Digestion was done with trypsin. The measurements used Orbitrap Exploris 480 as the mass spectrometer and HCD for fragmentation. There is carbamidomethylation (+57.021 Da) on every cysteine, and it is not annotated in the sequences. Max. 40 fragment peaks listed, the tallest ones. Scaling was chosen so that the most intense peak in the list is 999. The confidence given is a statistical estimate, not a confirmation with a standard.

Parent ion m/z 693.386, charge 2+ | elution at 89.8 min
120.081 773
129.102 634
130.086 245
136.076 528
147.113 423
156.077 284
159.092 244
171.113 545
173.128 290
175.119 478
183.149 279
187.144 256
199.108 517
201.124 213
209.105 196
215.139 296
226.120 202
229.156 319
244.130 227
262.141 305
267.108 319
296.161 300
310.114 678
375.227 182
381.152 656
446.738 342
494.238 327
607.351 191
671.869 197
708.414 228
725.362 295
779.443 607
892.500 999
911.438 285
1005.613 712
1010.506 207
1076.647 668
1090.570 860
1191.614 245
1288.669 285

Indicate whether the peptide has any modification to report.
Yes. On the peptide: carbamylation on the N-terminus.

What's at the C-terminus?
The residue is arginine (R).

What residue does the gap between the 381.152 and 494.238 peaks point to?
Here the gap is 113.086, a match for leucine or isoleucine (L/I) with its residue mass of 113.084.

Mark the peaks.
1005.613  y9
310.114  b2
1076.647  y10
381.152  b3
779.443  y7
136.076  imm. Y
175.119  y1
494.238  b4
708.414  y6
607.351  y11++

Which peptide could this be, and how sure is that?
1. (+43.01)-EHALLAYTLGVR (85%)